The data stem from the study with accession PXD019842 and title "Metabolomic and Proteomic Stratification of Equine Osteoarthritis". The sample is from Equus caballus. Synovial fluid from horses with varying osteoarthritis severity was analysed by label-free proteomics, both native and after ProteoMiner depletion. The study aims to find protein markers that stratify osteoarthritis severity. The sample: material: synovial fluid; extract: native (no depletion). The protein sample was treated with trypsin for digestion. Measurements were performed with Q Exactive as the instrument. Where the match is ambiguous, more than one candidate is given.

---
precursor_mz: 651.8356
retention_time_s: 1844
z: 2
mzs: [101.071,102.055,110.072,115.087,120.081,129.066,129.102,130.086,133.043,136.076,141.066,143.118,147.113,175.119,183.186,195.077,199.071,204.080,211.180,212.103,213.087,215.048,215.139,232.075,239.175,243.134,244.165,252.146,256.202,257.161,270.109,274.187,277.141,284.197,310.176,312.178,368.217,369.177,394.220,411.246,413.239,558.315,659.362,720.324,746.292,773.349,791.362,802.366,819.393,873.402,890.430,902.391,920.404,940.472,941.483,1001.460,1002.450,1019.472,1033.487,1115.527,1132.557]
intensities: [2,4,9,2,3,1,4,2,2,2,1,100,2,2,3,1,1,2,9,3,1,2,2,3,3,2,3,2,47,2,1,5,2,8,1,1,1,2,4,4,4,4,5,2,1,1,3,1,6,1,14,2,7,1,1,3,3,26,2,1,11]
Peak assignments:
a1	143.118
a2	256.202
y8	1019.472
y7	890.430
y9	1132.557
Imm-H	110.072
b2	284.197
y6	819.393
y2	274.187
y5	659.362
y3	411.246
y3-17	394.220
b3	413.239
y4	558.315
Imm-E	102.055
y8-17	1002.450
internal-AC(+57.02)	232.075
Imm-F	120.081
y8-18	1001.460
Imm-C(cam)	133.043
internal-LE	243.134
internal-LE-28	215.139
y2-17	257.161
internal-AC(+57.02)-28	204.080
y7-17	873.402
y6-17	802.366
y9-17	1115.527
Plausible peptides:
1) (+57.02)-LLEAC(+57.02)TFHRV (confidence 85%)
Modifications: carbamidomethylation on the N-terminus and carbamidomethylation on C5; Molecular formula: C57H91N17O16S; Precursor mass error: +1.2 ppm; Bonds covered: 8 of 9; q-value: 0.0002; Order not fixed by the main ion series: R9-V10